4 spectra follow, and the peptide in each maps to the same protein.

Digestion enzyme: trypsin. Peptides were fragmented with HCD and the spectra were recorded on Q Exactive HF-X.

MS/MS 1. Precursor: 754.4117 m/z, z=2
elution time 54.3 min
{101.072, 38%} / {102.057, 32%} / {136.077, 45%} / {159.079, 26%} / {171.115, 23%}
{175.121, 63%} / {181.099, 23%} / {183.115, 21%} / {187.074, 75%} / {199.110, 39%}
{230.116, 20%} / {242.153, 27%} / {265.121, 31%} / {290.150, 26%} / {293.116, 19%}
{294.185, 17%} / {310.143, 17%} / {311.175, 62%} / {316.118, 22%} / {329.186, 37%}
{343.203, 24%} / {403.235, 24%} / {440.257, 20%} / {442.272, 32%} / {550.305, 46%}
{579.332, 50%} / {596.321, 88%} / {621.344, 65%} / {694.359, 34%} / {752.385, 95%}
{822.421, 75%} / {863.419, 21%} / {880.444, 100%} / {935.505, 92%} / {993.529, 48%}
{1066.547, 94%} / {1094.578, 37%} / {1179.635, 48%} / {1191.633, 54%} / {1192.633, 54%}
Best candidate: VTQLMIQDGFSIR (confidence 0.99)
Fragment matches:
{101.072, 38%} (Q immonium) / {102.057, 32%} (?) / {136.077, 45%} (?) / {159.079, 26%} (?) / {171.115, 23%} (?)
{175.121, 63%} (y1) / {181.099, 23%} (?) / {183.115, 21%} (b2-H2O) / {187.074, 75%} (?) / {199.110, 39%} (?)
{230.116, 20%} (?) / {242.153, 27%} (?) / {265.121, 31%} (?) / {290.150, 26%} (?) / {293.116, 19%} (?)
{294.185, 17%} (?) / {310.143, 17%} (?) / {311.175, 62%} (b3-H2O) / {316.118, 22%} (?) / {329.186, 37%} (b3)
{343.203, 24%} (internal TQL) / {403.235, 24%} (?) / {440.257, 20%} (?) / {442.272, 32%} (b4) / {550.305, 46%} (?)
{579.332, 50%} (y5) / {596.321, 88%} (?) / {621.344, 65%} (?) / {694.359, 34%} (y6) / {752.385, 95%} (?)
{822.421, 75%} (y7) / {863.419, 21%} (?) / {880.444, 100%} (?) / {935.505, 92%} (y8) / {993.529, 48%} (?)
{1066.547, 94%} (y9) / {1094.578, 37%} (?) / {1179.635, 48%} (y10) / {1191.633, 54%} (?) / {1192.633, 54%} (?)
Another precursor seems to contribute: ADEPTLQMAFIDR, 2+, precursor 753.88. Ions: b2 187.074, y2 290.150, b3 316.118, y3 403.235, y4 550.305, y5 621.344, y6 752.385, y7 880.444, y8 993.529, y9 1094.578, y10 1191.633

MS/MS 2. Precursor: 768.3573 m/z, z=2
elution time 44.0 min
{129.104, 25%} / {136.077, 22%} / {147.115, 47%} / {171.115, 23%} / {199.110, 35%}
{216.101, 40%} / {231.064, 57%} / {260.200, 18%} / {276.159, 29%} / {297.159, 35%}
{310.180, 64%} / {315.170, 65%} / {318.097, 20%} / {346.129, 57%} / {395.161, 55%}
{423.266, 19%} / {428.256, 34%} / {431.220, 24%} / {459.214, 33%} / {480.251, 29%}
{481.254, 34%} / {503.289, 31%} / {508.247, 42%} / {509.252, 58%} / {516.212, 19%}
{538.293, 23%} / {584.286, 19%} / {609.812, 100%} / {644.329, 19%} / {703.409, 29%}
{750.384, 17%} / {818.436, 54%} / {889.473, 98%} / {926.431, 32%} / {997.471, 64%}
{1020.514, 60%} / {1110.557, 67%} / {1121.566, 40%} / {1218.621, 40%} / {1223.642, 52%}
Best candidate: DDSPTMADSINIEK (confidence 0.99)
Fragment matches:
{129.104, 25%} (y1-H2O) / {136.077, 22%} (?) / {147.115, 47%} (y1) / {171.115, 23%} (?) / {199.110, 35%} (?)
{216.101, 40%} (?) / {231.064, 57%} (b2) / {260.200, 18%} (?) / {276.159, 29%} (y2) / {297.159, 35%} (internal SIN-H2O)
{310.180, 64%} (?) / {315.170, 65%} (internal SIN) / {318.097, 20%} (b3) / {346.129, 57%} (?) / {395.161, 55%} (?)
{423.266, 19%} (?) / {428.256, 34%} (internal SINI) / {431.220, 24%} (?) / {459.214, 33%} (?) / {480.251, 29%} (?)
{481.254, 34%} (?) / {503.289, 31%} (y4) / {508.247, 42%} (?) / {509.252, 58%} (?) / {516.212, 19%} (?)
{538.293, 23%} (?) / {584.286, 19%} (?) / {609.812, 100%} (y11++) / {644.329, 19%} (y12-H2O++) / {703.409, 29%} (y6)
{750.384, 17%} (?) / {818.436, 54%} (y7) / {889.473, 98%} (y8) / {926.431, 32%} (?) / {997.471, 64%} (?)
{1020.514, 60%} (y9) / {1110.557, 67%} (?) / {1121.566, 40%} (y10) / {1218.621, 40%} (y11) / {1223.642, 52%} (?)

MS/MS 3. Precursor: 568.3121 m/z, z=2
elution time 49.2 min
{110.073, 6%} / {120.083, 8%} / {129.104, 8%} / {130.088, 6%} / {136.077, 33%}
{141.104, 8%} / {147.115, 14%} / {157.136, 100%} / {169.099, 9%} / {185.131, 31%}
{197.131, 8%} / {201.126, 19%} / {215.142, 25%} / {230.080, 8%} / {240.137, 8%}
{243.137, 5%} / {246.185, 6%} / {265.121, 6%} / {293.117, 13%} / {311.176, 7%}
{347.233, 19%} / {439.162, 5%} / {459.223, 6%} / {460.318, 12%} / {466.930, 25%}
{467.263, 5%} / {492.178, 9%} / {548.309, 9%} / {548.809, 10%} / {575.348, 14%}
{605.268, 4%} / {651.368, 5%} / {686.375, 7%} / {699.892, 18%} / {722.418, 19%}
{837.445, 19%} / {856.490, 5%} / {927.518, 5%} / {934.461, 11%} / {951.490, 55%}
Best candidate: ALNDFDITVK (confidence 0.99)
Fragment matches:
{110.073, 6%} (?) / {120.083, 8%} (F immonium) / {129.104, 8%} (y1-H2O) / {130.088, 6%} (y1-NH3) / {136.077, 33%} (?)
{141.104, 8%} (?) / {147.115, 14%} (y1) / {157.136, 100%} (a2) / {169.099, 9%} (?) / {185.131, 31%} (b2)
{197.131, 8%} (internal IT-H2O) / {201.126, 19%} (internal TV) / {215.142, 25%} (internal IT) / {230.080, 8%} (internal ND) / {240.137, 8%} (?)
{243.137, 5%} (?) / {246.185, 6%} (y2) / {265.121, 6%} (?) / {293.117, 13%} (?) / {311.176, 7%} (?)
{347.233, 19%} (y3) / {439.162, 5%} (?) / {459.223, 6%} (?) / {460.318, 12%} (y4) / {466.930, 25%} (?)
{467.263, 5%} (?) / {492.178, 9%} (internal NDFD) / {548.309, 9%} (?) / {548.809, 10%} (?) / {575.348, 14%} (y5)
{605.268, 4%} (?) / {651.368, 5%} (?) / {686.375, 7%} (?) / {699.892, 18%} (?) / {722.418, 19%} (y6)
{837.445, 19%} (y7) / {856.490, 5%} (?) / {927.518, 5%} (?) / {934.461, 11%} (y8-NH3) / {951.490, 55%} (y8)

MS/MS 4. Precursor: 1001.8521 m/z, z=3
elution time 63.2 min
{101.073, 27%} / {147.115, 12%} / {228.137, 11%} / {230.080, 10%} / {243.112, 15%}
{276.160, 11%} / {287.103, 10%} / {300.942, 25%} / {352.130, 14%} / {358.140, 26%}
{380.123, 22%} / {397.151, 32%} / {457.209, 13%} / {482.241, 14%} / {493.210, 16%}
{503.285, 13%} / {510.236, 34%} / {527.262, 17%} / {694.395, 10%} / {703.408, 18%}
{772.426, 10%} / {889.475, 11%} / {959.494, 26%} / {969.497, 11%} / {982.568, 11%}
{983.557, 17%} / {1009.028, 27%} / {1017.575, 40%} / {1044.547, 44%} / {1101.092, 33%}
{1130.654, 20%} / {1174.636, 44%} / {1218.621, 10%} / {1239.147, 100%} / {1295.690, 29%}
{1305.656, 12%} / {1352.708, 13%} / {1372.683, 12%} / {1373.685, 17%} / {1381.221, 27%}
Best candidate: GGQGNIEFLAVLIRDDSPTMADSINIEK (confidence 0.99)
Fragment matches:
{101.073, 27%} (Q immonium) / {147.115, 12%} (y1) / {228.137, 11%} (internal NI) / {230.080, 10%} (?) / {243.112, 15%} (b3)
{276.160, 11%} (y2) / {287.103, 10%} (?) / {300.942, 25%} (?) / {352.130, 14%} (?) / {358.140, 26%} (?)
{380.123, 22%} (?) / {397.151, 32%} (b5-NH3) / {457.209, 13%} (?) / {482.241, 14%} (?) / {493.210, 16%} (?)
{503.285, 13%} (y4) / {510.236, 34%} (b6-NH3) / {527.262, 17%} (b6) / {694.395, 10%} (?) / {703.408, 18%} (y6)
{772.426, 10%} (?) / {889.475, 11%} (y8) / {959.494, 26%} (y17++) / {969.497, 11%} (b10-H2O) / {982.568, 11%} (?)
{983.557, 17%} (?) / {1009.028, 27%} (y18++) / {1017.575, 40%} (?) / {1044.547, 44%} (y19++) / {1101.092, 33%} (y20++)
{1130.654, 20%} (?) / {1174.636, 44%} (y21++) / {1218.621, 10%} (y11) / {1239.147, 100%} (y22++) / {1295.690, 29%} (y23++)
{1305.656, 12%} (y12) / {1352.708, 13%} (y24++) / {1372.683, 12%} (?) / {1373.685, 17%} (?) / {1381.221, 27%} (y25++)

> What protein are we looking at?
TlyA family RNA methyltransferase (KII88_06930, A0AB35G0K6, Leuconostoc gelidum).

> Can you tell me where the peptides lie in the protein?
ALNDFDITVK (75-84), VTQLMIQDGFSIR (214-226), GGQGNIEFLAVLIRDDSPTMADSINIEK (235-262), DDSPTMADSINIEK (249-262).

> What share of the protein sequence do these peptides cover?
covered=51; length=280 residues; coverage=18%